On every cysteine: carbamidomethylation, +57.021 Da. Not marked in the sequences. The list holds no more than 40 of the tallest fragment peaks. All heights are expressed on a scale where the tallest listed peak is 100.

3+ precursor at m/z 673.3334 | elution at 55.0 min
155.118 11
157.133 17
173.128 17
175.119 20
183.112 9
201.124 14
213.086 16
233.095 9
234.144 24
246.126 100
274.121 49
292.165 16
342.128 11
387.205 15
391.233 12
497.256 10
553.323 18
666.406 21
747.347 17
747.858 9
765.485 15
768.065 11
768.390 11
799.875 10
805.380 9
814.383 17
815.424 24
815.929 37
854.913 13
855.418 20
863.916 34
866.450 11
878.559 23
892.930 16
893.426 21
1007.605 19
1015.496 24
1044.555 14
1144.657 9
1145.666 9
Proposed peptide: none found

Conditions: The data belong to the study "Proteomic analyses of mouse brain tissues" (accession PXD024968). Taxonomy: Mus musculus. Proteolysis: trypsin. Acquired on Q Exactive HF with HCD.